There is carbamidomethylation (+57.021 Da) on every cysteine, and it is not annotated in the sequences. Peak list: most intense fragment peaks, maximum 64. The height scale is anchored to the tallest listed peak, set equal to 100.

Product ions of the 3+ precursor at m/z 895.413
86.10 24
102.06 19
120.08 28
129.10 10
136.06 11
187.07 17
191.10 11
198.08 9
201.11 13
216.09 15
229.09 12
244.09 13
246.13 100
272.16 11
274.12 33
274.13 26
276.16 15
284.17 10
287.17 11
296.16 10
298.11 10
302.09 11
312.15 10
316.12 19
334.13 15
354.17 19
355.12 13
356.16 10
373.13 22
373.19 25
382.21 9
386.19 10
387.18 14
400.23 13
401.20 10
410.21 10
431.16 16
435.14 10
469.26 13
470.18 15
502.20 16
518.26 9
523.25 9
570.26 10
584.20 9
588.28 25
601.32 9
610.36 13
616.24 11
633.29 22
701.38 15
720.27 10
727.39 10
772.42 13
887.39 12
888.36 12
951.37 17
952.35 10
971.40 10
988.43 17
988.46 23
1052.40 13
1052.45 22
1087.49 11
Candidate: CIVSQLAFADGEEIVTGNM(+15.99)NNEEK (90%)
Chemical formula: C111H178N30O43S2
Cleavages seen: 9 of 23
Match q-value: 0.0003
Order not shown by the fragments: C1-I2, S4-Q5, F8-V15, G17-M19, N20-E22, E23-K24
Fragment assignments:
102.06	Imm-E
120.08	Imm-F
246.13	a2
274.12	b2
276.16	y2
355.12	internal-NEE-H2O
373.13	internal-NEE
373.19	b3
387.18	y3-H2O
570.26	b5-H2O
588.28	b5
633.29	y5
701.38	b6
772.42	b7
887.39	y8-CH4SO
951.37	y8
988.43	y9-CH4SO
1052.45	y9

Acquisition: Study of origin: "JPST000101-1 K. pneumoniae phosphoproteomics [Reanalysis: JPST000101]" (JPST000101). Source species: Klebsiella pneumoniae. Sample conditions: extract: phosphopeptide enrichment. Digest: trypsin. The spectra were recorded on TripleTOF 5600.